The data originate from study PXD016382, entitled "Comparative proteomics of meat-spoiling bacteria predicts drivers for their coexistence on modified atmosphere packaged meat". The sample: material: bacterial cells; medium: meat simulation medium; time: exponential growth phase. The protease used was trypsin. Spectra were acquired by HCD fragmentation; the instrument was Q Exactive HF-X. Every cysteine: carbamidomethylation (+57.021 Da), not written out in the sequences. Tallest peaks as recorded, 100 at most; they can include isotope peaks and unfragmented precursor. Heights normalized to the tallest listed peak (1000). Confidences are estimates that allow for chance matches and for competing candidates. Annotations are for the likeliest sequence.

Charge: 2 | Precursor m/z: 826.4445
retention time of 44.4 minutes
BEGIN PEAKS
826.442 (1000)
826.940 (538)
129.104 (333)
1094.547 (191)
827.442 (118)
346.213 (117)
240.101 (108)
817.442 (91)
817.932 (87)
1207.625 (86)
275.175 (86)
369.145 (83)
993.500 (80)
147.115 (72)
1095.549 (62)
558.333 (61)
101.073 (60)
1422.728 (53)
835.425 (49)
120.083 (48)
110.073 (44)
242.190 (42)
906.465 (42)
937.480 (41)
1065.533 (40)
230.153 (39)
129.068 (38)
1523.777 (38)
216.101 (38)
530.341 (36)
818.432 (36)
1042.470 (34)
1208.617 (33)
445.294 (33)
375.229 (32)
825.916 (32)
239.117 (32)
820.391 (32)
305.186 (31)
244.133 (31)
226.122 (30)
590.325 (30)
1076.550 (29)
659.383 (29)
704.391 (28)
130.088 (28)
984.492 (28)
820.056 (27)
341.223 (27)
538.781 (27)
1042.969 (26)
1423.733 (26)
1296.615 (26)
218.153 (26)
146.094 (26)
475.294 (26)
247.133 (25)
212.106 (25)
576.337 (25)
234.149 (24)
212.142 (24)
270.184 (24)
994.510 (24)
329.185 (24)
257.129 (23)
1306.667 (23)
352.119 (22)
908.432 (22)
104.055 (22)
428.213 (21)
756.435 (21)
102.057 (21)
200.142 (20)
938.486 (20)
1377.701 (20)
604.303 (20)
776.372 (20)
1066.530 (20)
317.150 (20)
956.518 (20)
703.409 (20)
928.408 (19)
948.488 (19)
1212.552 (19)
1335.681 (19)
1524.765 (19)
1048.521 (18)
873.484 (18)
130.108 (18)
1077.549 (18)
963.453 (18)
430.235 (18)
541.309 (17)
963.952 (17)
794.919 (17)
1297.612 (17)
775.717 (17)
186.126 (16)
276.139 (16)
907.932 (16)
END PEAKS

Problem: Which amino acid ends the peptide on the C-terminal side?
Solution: K = lysine.

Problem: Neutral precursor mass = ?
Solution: 1650.874 Da, i.e. (m/z − 1.00728) × 2.

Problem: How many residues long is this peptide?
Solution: It has 16 residues.

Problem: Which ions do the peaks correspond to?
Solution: imm Q (101.073) | imm M (104.055) | int(AG) (129.068) | y1-H2O (129.104) | y1-NH3 (130.088) | y1-H2O isotope (130.108) | y1 (147.115) | y2-H2O (200.142) | b2-H2O (212.142) | int(SQ) (216.101) | y2 (218.153) | b2 (230.153) | y3 (275.175) | int(TSQ) (317.150) | y4-NH3 (329.185) | y4 (346.213) | int(TSQI) (430.235) | a5 (530.341) | b10²⁺ (538.781) | b5-NH3 (541.309) | b5 (558.333) | b11²⁺ (604.303) | b6 (659.383) | y7 (704.391) | precursor-NH3²⁺ (817.932) | precursor-NH3²⁺ isotope (818.432) | precursor²⁺ (826.442) | precursor²⁺ isotope (826.940) | precursor²⁺ 2nd isotope (827.442) | y8 (835.425) | y9 (906.465) | b9 (948.488) | y10 (993.500) | y10 isotope (994.510) | b10 (1076.550) | b10 isotope (1077.549) | y11 (1094.547) | y11 isotope (1095.549) | y12 (1207.625) | b12 (1306.667) | b13 (1377.701) | y14 (1422.728) | y14 isotope (1423.733) | y15 (1523.777)

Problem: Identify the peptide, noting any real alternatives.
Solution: KTSQITSAMQMVAGAK
Estimated confidence: 99%

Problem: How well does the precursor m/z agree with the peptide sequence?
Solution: Taking 826.4289 as the calculated m/z, the error equals +18.8 ppm.

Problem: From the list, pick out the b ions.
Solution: b2, b5, b6, b9, b10, b11, b12 and b13.

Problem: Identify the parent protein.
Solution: ATP synthase gamma chain (atpG, A0AAW8R6J2, Carnobacterium divergens), residues 17 to 32; number of other genes with the same peptide: 1.